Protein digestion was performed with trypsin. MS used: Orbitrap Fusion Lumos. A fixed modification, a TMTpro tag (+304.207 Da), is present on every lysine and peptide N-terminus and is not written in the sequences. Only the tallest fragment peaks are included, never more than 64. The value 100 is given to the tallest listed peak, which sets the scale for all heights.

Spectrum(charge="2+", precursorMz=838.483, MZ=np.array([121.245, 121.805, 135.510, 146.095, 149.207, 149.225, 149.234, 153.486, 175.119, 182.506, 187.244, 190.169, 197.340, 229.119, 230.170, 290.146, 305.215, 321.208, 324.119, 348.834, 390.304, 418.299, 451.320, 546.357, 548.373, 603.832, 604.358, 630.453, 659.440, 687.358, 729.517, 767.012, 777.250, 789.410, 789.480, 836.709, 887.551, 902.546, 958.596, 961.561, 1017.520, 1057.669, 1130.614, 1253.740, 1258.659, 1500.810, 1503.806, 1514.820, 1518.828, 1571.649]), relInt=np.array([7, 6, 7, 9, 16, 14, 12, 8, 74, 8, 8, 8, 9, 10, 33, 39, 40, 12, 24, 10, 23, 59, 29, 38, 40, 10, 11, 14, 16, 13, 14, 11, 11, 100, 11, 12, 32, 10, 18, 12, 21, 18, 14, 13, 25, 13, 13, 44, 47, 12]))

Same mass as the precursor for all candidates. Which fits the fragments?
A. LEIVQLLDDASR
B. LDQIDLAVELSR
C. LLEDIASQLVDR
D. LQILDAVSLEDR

LQILDAVSLEDR, labeled D. Matching b and y ions: 5 for A, 3 for B, 4 for C and 11 for D.

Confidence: 99%
Assignments:
789.41 → y7
175.12 → y1
418.30 → b1
305.22 → cleaved tag
290.15 → y2
546.36 → b2
887.55 → b5
1258.66 → y11
390.30 → a1
1017.52 → y9
958.60 → b6
659.44 → b3
1130.61 → y10
229.12 → int. LD